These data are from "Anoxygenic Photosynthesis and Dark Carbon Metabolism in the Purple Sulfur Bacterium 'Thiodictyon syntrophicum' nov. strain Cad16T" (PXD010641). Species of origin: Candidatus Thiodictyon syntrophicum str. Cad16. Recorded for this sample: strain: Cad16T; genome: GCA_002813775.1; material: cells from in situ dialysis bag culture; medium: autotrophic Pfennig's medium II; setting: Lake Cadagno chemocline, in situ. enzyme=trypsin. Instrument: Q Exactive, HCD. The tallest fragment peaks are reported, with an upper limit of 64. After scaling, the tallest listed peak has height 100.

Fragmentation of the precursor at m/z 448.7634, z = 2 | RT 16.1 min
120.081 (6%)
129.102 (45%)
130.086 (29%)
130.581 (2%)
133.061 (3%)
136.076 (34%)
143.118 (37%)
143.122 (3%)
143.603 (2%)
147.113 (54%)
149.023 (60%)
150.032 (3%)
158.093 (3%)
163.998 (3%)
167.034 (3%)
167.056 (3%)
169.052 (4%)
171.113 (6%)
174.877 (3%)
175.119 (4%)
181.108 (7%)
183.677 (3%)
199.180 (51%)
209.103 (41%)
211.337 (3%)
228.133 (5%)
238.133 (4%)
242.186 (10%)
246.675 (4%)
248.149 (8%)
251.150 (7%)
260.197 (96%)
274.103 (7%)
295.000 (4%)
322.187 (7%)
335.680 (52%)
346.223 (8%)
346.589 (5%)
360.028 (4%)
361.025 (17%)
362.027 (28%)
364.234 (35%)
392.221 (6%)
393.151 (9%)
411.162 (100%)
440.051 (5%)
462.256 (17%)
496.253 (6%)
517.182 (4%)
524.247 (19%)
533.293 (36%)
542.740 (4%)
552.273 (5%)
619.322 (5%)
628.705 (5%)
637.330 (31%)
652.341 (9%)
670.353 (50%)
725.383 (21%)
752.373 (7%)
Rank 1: LIHASDLK
Match confidence: very high
Alternative assignments: none found
Modifications: none
Error: -0.5 ppm
Intensity explained: 67%
Bond coverage: 6 of 7
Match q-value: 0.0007
Protein: Large ribosomal subunit protein bL35 (rpmI, A0A2K8UE23)
Residues: 48-55
Organism: Candidatus Thiodictyon
Observed mass: 895.512 Da
Order not fixed by the main ion series: S5-D6
Peak annotations: y1-18 129.102 | y1-17 130.086 | y1 147.113 | internal HA-28 181.108 | a2 199.180 | internal HA 209.103 | y2-18 242.186 | internal IH 251.150 | y2 260.197 | internal ASD 274.103 | internal IHA 322.187 | y6(2+) 335.680 | b3-18 346.223 | b3 364.234 | y7(2+) 392.221 | internal HASD 411.162 | y4 462.256 | y5 533.293 | b6-18 619.322 | b6 637.330 | y6-18 652.341 | y6 670.353